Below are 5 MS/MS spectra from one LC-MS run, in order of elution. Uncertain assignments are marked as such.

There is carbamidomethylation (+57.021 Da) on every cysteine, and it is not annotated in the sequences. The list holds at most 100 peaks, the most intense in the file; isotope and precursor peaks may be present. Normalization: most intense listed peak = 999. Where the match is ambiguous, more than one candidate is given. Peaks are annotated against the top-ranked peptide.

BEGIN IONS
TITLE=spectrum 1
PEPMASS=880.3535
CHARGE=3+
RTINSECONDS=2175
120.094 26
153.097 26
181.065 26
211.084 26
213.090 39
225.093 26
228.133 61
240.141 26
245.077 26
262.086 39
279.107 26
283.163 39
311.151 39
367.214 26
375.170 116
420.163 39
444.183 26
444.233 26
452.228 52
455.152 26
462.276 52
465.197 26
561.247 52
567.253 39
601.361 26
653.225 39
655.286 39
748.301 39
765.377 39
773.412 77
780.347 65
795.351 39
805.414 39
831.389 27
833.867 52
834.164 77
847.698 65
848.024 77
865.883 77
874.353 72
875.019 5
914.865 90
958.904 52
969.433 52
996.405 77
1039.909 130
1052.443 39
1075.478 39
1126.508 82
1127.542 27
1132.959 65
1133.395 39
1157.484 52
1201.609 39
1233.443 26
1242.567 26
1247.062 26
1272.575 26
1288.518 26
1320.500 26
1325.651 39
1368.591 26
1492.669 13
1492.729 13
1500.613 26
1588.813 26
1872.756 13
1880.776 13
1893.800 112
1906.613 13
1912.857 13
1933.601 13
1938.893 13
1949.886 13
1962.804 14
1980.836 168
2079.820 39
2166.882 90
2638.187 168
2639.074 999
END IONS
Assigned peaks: none
Assignment: unknown

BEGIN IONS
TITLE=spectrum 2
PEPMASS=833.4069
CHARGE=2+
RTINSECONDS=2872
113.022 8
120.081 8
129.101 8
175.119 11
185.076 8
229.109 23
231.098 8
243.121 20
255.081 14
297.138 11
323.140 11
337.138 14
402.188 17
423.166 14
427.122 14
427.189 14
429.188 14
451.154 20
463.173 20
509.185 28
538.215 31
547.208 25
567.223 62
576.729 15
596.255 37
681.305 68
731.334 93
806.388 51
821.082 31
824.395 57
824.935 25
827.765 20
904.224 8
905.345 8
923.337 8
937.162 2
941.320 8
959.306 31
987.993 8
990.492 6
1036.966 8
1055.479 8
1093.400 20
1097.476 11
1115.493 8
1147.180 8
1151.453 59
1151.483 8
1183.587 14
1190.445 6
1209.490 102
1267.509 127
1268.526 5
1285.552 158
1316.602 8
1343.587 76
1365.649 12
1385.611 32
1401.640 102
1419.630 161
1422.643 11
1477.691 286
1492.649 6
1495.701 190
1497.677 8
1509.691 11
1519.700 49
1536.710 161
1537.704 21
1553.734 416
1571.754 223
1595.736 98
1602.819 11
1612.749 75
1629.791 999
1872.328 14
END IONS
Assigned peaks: none
Assignment: unassigned

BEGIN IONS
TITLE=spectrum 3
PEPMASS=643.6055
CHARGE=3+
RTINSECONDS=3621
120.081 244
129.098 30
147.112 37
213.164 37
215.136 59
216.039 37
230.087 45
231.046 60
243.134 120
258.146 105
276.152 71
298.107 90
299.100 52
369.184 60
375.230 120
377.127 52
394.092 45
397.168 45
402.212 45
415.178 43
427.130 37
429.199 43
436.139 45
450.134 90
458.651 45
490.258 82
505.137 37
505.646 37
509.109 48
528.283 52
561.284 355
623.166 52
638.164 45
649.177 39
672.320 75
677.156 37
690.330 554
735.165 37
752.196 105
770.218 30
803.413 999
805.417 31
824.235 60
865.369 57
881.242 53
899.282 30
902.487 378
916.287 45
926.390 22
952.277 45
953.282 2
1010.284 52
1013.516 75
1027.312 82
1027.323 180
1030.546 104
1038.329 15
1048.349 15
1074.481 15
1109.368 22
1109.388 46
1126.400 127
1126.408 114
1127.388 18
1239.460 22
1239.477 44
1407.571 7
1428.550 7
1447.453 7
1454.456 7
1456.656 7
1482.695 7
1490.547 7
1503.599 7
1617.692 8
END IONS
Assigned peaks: none
Assignment: no peptide assigned

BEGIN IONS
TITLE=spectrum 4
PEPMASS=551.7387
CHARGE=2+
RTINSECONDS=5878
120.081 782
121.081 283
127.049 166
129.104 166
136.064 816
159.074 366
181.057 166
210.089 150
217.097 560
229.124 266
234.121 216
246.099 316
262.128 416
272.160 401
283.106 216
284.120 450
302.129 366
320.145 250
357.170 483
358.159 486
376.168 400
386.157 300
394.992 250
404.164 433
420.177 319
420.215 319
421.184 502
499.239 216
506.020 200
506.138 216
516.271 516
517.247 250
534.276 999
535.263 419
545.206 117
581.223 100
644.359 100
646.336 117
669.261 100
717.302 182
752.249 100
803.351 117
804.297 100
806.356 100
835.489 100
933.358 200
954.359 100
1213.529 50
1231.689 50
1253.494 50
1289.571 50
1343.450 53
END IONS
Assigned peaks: none
Assignment: none found

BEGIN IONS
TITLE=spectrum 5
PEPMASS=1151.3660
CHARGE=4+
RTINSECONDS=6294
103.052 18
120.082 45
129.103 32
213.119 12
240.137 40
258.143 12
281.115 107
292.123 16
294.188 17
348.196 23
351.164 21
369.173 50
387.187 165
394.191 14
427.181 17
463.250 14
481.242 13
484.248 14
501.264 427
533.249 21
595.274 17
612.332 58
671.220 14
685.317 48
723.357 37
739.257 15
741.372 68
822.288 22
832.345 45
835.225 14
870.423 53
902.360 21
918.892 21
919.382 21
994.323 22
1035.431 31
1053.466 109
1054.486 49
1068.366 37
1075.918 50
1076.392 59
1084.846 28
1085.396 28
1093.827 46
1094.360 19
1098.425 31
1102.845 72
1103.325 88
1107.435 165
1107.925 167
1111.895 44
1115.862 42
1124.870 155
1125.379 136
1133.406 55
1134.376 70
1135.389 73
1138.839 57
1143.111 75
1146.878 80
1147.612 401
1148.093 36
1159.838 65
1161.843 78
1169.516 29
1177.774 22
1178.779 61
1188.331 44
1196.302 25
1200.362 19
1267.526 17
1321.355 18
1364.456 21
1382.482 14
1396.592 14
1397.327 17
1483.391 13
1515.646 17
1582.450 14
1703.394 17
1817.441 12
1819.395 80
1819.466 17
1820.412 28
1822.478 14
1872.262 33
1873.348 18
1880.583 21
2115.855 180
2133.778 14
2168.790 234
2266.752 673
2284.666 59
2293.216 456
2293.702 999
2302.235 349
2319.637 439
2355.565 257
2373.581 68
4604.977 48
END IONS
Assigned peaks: none
Assignment: not identified

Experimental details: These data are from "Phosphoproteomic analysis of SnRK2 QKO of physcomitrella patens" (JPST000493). Conditions of this sample: organism: Physcomitrella patens. Protein cleavage by trypsin. The peptides were measured on TripleTOF 5600.